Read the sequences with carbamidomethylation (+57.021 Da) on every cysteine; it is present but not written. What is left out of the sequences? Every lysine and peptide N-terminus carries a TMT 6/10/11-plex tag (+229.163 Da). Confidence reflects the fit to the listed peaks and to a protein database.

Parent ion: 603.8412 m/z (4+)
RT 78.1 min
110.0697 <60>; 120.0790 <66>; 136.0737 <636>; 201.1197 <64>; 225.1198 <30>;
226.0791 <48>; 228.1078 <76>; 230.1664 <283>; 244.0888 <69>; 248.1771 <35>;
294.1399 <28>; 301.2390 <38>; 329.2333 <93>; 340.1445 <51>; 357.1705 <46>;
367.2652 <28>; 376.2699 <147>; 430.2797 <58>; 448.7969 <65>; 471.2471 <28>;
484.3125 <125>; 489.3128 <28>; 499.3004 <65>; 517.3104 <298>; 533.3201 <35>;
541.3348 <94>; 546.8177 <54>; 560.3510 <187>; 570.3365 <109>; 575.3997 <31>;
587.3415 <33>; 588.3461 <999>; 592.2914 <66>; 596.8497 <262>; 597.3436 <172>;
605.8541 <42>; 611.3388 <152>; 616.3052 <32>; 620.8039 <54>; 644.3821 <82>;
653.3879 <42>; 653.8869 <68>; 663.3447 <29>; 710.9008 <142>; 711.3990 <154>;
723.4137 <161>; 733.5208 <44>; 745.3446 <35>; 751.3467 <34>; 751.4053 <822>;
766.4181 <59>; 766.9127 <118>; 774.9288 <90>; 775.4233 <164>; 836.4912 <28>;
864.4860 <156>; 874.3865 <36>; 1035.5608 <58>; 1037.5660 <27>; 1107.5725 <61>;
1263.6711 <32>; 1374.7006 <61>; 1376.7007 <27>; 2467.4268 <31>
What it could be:
1. VTSAYLQDIE[Dehydrated]NAYKK (probable)
Modifications: dehydration on E10; Chemical formula: C102[13C]12H181N22[15N]3O31; Calculated mass: 2411.3669 Da; Matched intensity: 76%; Bond coverage: 14 of 14; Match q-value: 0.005; Species: Mus musculus; Observed mass: 2411.336 Da
Ions assigned:
mz,ion
588.3461,b_4
751.4053,b_5
136.0737,Imm-Y
517.3104,b_3
230.1664,cleaved tag
596.8497,y_6²⁺
560.3510,a_4
723.4137,a_5
864.4860,b_6
711.3990,y_8²⁺ isotope
376.2699,y_1
710.9008,y_8²⁺
484.3125,y_4²⁺
570.3365,b_4-H2O
541.3348,y_5²⁺
329.2333,b_1
774.9288,y_9²⁺
644.3821,y_7-H2O²⁺
244.0888,internal-QD
448.7969,y_3²⁺
499.3004,b_3-H2O
1107.5725,b_8
766.4181,y_9-NH3²⁺
430.2797,b_2
340.1445,internal-DIE[Dehydrated]
226.0791,internal-E[Dehydrated]N
357.1705,internal-LQD
733.5208,y_2
653.3879,y_7²⁺
301.2390,a_1
225.1198,internal-IE[Dehydrated]
489.3128,a_3
836.4912,a_6
367.2652,y_2²⁺

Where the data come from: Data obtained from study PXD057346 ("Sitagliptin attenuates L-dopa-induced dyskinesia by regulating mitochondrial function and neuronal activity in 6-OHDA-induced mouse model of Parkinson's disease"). Biological source: Mus musculus. Sample details: run type: fraction series; material: striatum; mixed conditions: vehicle + L-dopa and sitagliptin + L-dopa; fraction: fraction 11. Proteins were cut into peptides with trypsin. Acquisition details: instrument Orbitrap Exploris 240, fragmentation HCD.